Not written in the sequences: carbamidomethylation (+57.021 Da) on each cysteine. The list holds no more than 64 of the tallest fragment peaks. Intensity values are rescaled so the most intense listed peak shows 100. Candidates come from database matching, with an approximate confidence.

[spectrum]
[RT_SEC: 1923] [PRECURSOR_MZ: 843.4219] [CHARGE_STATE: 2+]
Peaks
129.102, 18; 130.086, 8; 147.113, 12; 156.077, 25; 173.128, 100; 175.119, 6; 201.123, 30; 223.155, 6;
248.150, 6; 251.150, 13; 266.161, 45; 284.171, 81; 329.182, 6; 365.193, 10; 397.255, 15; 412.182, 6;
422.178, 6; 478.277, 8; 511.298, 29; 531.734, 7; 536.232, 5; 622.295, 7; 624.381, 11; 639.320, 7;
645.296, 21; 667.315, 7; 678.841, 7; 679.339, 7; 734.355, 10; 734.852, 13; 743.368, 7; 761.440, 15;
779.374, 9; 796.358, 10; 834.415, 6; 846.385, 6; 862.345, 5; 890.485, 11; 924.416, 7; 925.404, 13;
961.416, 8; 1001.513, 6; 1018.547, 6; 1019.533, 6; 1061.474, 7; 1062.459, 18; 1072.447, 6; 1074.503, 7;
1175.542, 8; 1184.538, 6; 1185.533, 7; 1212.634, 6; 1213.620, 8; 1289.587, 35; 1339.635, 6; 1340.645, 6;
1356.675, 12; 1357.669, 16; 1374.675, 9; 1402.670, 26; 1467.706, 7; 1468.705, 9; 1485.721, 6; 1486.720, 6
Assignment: TVQGSGHQ(+0.98)EHINIHK
Match confidence: 98%
Molecular formula: C71H112N24O24
Theoretical neutral mass: 1684.8281 Da
Error: +0.7 ppm
Share of listed intensity explained: 80%
From protein: Src substrate cortactin (CTTN, Q14247)
Taxon: Homo sapiens
Peak assignments: y1-H2O = 129.102, y1-NH3 = 130.086, y1 = 147.113, a2 = 173.128, b2 = 201.123, int. HI-CO = 223.155, int. HI = 251.150, y2-H2O = 266.161, y2 = 284.171, b3 = 329.182, int. HIN = 365.193, y3 = 397.255, int. HINI = 478.277, y4 = 511.298, b10²⁺ = 531.734, y5 = 624.381, a7 = 639.320, b12²⁺ = 645.296, b7 = 667.315, y12²⁺ = 679.339, y13-H2O²⁺ = 734.355, y13-NH3²⁺ = 734.852, y13²⁺ = 743.368, y6 = 761.440, b8 = 796.358, parent-H2O²⁺ = 834.415, y7 = 890.485, b9 = 925.404, y8-H2O = 1001.513, y8 = 1019.533, b10 = 1062.459, b11 = 1175.542, b12 = 1289.587, y12-NH3 = 1340.645, y12 = 1357.669, a13 = 1374.675, b13 = 1402.670, y13-H2O = 1467.706, y13-NH3 = 1468.705, y13 = 1485.721, y13 13C = 1486.720

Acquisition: Derived from Homo sapiens. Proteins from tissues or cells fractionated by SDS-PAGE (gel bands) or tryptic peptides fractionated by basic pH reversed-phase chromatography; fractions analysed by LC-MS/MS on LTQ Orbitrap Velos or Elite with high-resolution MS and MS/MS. Recorded for this sample: clinical group: histologically normal; time: fetal; material: brain; extract: basic reversed-phase peptide fractionation; method: basic reversed-phase fractionation, LTQ Orbitrap Elite; fraction: 23. Proteins were subjected to digestion with trypsin. The fragmentation method was HCD.